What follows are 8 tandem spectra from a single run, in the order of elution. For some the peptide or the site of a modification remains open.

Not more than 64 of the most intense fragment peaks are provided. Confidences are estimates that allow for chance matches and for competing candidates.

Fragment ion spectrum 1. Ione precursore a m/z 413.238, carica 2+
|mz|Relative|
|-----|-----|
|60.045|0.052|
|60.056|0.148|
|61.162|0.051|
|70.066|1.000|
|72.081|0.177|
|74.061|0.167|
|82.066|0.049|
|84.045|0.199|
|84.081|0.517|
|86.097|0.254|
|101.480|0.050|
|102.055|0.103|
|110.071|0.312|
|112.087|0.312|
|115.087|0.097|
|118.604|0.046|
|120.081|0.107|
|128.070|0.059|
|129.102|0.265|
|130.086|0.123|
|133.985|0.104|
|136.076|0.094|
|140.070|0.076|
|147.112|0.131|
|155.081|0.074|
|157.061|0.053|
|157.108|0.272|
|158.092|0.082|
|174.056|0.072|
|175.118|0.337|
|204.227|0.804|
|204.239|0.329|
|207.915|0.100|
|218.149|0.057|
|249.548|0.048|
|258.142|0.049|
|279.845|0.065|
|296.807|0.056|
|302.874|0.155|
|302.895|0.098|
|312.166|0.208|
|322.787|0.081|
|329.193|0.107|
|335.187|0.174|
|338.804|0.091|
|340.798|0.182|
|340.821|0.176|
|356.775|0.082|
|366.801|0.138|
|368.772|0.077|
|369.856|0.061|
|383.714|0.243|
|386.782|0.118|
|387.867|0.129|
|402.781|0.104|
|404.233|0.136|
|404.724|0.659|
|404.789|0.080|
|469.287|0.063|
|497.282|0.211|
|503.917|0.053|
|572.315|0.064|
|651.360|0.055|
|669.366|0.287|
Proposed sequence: unassigned
Neutral mass: 824.461 Da

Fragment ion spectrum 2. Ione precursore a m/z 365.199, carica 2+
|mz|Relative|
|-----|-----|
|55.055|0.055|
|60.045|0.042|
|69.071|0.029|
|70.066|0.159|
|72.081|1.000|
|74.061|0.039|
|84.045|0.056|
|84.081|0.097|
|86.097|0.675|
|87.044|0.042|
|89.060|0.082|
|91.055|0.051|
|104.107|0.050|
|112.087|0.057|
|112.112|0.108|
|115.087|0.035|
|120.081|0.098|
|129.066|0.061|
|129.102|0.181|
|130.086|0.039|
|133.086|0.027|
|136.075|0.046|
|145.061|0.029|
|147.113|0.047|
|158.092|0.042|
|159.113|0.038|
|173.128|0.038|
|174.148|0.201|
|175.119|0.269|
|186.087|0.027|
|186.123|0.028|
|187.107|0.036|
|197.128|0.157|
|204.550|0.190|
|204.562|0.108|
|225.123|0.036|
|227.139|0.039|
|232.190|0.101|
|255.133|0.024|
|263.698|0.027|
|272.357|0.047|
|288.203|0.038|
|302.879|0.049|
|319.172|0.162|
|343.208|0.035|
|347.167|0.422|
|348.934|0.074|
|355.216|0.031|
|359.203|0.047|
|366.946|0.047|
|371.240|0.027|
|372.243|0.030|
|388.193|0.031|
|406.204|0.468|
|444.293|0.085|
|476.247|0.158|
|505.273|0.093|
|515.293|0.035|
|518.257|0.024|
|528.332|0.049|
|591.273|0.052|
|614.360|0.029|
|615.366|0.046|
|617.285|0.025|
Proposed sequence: [Gln->pyro-Glu]-QIVSGSR
Probability correct: 50%
Neutral mass: 728.383 Da
Fragment ions:
175.119	y(1)
319.172	y(3)
406.204	y(4)
505.273	y(5)
225.123	b(2)
158.092	y(1)-NH3
388.193	y(4)-H2O
84.045	a(1)
197.128	a(2)
145.061	SG internal
159.113	VS-CO internal
187.107	VS internal
60.045	imm(S)
72.081	imm(V)
86.097	imm(L/I)
112.087	imm(R-NH3)

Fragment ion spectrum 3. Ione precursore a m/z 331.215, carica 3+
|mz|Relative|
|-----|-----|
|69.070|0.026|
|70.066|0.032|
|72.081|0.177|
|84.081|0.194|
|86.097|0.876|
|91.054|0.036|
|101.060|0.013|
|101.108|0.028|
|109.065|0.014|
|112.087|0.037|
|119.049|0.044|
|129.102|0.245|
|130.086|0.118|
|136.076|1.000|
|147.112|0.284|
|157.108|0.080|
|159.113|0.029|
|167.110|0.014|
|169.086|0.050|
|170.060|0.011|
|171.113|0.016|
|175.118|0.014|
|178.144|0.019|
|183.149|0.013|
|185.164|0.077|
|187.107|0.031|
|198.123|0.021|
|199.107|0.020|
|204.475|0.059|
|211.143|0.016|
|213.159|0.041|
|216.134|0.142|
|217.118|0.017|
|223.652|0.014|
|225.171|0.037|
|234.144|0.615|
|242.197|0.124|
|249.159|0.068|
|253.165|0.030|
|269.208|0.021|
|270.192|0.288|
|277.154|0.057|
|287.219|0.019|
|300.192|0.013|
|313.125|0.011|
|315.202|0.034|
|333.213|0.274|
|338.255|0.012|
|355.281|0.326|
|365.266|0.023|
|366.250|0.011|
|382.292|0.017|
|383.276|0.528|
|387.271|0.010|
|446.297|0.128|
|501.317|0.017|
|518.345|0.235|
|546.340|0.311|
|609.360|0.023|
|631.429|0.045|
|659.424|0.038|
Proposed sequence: RLIYLVSK
Probability correct: 99%
Mods: none | Calculated mass: 990.6226 Da | Neutral mass: 990.623 Da
Fragment ions:
147.112	y(1)
234.144	y(2)
333.213	y(3)
167.110	y(3)++
446.297	y(4)
223.652	y(4)++
609.360	y(5)
270.192	b(2)
383.276	b(3)
546.340	b(4)
659.424	b(5)
129.102	y(1)-H2O
130.086	y(1)-NH3
216.134	y(2)-H2O
217.118	y(2)-NH3
109.065	y(2)-NH3++
315.202	y(3)-H2O
253.165	b(2)-NH3
365.266	b(3)-H2O
366.250	b(3)-NH3
242.197	a(2)
355.281	a(3)
518.345	a(4)
631.429	a(5)
159.113	VS-CO internal
185.164	LV-CO internal
187.107	VS internal
213.159	LV internal
249.159	IY-CO internal
277.154	IY internal
300.192	LVS internal
72.081	imm(V)
84.081	imm(K-NH3)
86.097	imm(L/I)
101.108	imm(K)
112.087	imm(R-NH3)
136.076	imm(Y)

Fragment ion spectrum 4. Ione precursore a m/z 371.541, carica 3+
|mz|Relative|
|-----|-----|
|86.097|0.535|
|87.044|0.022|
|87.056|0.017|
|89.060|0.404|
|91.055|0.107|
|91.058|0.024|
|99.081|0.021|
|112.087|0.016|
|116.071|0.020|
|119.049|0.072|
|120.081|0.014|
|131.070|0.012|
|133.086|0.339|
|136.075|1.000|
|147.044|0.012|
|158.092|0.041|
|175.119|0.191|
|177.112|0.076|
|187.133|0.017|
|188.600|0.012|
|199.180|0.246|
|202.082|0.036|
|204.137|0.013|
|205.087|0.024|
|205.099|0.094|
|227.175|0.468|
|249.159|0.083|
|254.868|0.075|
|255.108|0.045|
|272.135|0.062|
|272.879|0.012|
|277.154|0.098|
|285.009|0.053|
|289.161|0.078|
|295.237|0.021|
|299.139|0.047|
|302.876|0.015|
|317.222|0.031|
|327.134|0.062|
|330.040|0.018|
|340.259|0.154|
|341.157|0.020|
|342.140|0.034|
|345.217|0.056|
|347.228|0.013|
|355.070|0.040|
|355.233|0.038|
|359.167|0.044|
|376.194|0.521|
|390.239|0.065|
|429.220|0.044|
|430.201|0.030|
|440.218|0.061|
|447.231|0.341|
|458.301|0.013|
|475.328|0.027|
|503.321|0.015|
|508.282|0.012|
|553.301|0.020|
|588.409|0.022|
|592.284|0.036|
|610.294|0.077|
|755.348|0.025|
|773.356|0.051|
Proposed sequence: LLIYYASNR
Probability correct: 99%
Mods: none | Calculated mass: 1111.6026 Da | Neutral mass: 1111.601 Da
Fragment ions:
175.119	y(1)
289.161	y(2)
376.194	y(3)
188.600	y(3)++
447.231	y(4)
610.294	y(5)
773.356	y(6)
227.175	b(2)
340.259	b(3)
503.321	b(4)
158.092	y(1)-NH3
272.135	y(2)-NH3
359.167	y(3)-NH3
429.220	y(4)-H2O
430.201	y(4)-NH3
592.284	y(5)-H2O
755.348	y(6)-H2O
199.180	a(2)
475.328	a(4)
202.082	SN internal
249.159	IY-CO internal
277.154	IY internal
299.139	YY-CO internal
327.134	YY internal
390.239	LIY internal
440.218	IYY internal
553.301	LIYY internal
86.097	imm(L/I)
87.056	imm(N)
112.087	imm(R-NH3)
136.075	imm(Y)

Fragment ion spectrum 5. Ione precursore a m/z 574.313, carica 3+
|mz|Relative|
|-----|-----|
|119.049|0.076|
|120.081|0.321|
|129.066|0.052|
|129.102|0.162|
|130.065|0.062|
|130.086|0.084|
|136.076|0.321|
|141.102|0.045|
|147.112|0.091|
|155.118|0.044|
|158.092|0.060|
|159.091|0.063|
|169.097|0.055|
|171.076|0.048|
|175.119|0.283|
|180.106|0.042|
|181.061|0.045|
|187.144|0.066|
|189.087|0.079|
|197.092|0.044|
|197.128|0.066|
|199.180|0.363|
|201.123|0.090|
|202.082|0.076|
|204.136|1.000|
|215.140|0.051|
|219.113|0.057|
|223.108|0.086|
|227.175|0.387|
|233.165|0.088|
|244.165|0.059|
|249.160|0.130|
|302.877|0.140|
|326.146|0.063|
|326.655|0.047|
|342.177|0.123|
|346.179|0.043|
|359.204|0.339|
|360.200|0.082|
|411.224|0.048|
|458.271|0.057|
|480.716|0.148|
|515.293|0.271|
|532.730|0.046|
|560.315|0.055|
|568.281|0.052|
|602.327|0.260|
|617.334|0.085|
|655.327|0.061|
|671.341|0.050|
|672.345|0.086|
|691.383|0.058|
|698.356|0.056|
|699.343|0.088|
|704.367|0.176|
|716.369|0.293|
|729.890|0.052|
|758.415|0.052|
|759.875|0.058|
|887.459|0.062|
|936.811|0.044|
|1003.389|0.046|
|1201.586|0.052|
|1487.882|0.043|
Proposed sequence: LLIYSTSNLNSGVPSR
Probability correct: 90%
Mods: none | Calculated mass: 1719.9155 Da | Protein: Immunoglobulin kappa variable 9-123 (Igkv9-123, A0A140T8N8) | Position in protein: 68-83 | Neutral mass: 1719.917 Da
Fragment ions:
175.119	y(1)
359.204	y(3)
180.106	y(3)++
458.271	y(4)
515.293	y(5)
602.327	y(6)
716.369	y(7)
227.175	b(2)
158.092	y(1)-NH3
342.177	y(3)-NH3
698.356	y(7)-H2O
699.343	y(7)-NH3
1201.586	y(12)-NH3
199.180	a(2)
136.076	imm(Y)

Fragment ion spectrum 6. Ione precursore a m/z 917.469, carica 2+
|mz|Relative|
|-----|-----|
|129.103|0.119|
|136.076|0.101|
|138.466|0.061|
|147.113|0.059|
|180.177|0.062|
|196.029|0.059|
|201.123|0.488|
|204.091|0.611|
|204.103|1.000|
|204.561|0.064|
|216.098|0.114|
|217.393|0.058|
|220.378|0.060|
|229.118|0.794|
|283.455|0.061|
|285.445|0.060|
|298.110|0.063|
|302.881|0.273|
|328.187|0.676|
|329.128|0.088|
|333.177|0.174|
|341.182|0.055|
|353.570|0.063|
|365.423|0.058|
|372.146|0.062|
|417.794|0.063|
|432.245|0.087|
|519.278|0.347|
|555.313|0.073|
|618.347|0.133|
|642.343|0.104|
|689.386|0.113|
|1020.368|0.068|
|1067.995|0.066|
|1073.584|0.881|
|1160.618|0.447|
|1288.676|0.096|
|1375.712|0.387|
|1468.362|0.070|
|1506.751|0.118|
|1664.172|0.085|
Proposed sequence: DIVMSQSPSSLAVSVGEK
Probability correct: 99%
Mods: none | Calculated mass: 1832.9190 Da | Neutral mass: 1832.923 Da
Fragment ions:
147.113	y(1)
333.177	y(3)
432.245	y(4)
519.278	y(5)
618.347	y(6)
689.386	y(7)
1073.584	y(11)
1160.618	y(12)
1288.676	y(13)
1375.712	y(14)
1506.751	y(15)
229.118	b(2)
328.187	b(3)
129.103	y(1)-H2O
201.123	a(2)
216.098	SQ internal
555.313	PSSLAV internal

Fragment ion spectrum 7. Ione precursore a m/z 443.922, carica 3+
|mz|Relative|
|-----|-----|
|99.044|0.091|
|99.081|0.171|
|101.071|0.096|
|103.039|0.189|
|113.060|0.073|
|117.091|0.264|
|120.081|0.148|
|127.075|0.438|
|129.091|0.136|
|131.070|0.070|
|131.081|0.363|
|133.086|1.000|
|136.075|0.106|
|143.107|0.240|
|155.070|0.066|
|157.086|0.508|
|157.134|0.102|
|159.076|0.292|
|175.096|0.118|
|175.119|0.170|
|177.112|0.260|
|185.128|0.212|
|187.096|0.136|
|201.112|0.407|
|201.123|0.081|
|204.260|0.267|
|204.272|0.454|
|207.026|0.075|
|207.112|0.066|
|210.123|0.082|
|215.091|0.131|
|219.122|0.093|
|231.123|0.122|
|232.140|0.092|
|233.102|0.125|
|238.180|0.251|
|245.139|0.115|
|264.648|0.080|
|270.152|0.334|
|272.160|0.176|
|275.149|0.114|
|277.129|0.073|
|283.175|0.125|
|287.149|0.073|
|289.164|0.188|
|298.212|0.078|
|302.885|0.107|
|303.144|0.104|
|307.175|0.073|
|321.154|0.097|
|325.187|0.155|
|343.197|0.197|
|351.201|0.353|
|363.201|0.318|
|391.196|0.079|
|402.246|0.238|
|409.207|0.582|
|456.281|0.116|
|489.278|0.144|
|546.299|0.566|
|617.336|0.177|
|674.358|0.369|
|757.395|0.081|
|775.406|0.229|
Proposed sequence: SALALVTGAGSGIGR
Probability correct: 99%
Mods: none | Calculated mass: 1328.7412 Da | Protein: (3R)-3-hydroxyacyl-CoA dehydrogenase (Hsd17b8, P50171) | Position in protein: 9-23 | Neutral mass: 1328.744 Da
Fragment ions:
175.119	y(1)
232.140	y(2)
402.246	y(4)
489.278	y(5)
546.299	y(6)
617.336	y(7)
674.358	y(8)
775.406	y(9)
159.076	b(2)
272.160	b(3)
343.197	b(4)
456.281	b(5)
264.648	y(6)-H2O++
757.395	y(9)-H2O
325.187	b(4)-H2O
131.081	a(2)
298.212	LAL internal

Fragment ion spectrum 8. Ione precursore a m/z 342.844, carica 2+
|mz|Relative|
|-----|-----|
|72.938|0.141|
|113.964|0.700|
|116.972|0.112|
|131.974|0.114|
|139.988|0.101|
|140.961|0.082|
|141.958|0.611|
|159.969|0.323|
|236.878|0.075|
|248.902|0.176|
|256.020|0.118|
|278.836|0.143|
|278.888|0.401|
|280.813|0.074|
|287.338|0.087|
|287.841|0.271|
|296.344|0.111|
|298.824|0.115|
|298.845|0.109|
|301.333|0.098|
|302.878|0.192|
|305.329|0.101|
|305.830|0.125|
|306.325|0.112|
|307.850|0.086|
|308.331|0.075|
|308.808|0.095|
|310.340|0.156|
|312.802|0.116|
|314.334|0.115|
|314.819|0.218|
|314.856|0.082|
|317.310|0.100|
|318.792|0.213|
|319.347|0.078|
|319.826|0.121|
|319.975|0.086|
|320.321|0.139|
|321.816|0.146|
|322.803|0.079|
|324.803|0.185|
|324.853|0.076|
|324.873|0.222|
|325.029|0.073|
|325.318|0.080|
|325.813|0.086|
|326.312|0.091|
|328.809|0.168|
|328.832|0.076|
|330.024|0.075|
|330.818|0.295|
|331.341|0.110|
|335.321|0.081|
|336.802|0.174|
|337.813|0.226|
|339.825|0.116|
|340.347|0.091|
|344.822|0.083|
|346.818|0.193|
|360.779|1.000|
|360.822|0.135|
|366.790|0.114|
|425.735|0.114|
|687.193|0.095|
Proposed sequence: no peptide assigned
Neutral mass: 683.673 Da

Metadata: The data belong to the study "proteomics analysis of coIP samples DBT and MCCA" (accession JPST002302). Sampled organism(s): Mus musculus. The sample: treatment: IgG control pull-down. Peptides were generated by digestion with trypsin. Instrument and fragmentation method: Q Exactive, HCD.